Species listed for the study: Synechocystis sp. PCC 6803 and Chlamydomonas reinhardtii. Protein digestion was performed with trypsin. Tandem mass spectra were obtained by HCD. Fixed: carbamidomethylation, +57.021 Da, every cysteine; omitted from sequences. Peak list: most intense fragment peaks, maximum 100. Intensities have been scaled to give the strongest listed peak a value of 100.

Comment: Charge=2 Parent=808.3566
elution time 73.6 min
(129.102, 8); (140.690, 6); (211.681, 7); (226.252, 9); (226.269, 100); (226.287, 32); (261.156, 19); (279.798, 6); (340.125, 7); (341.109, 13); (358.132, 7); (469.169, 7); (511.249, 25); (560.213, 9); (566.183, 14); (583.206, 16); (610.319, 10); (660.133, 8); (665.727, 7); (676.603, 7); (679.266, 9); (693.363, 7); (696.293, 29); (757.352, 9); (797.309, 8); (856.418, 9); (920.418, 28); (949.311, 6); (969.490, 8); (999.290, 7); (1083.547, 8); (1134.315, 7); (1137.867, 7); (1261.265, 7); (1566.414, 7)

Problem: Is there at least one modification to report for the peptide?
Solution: Yes, modified as follows: cyclisation to pyroglutamate on the N-terminus and oxidation on M8.

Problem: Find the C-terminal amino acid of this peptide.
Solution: Lysine, symbol K.

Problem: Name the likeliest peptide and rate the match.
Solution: (-17.03)-QDNQNLYM(+15.99)VSYNK [99%]

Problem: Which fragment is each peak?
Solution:
- 129.102: y1-H2O
- 261.156: y2
- 341.109: b3
- 358.132: int(DNQ)
- 469.169: b4
- 511.249: y4
- 566.183: b5-NH3
- 583.206: b5
- 610.319: y5
- 679.266: b6-NH3
- 696.293: b6
- 757.352: y6
- 856.418: y7-CH4SO
- 920.418: y7
- 1083.547: y9-CH4SO

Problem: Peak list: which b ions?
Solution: b3, b4, b5 and b6.

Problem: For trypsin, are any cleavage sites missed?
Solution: It has none.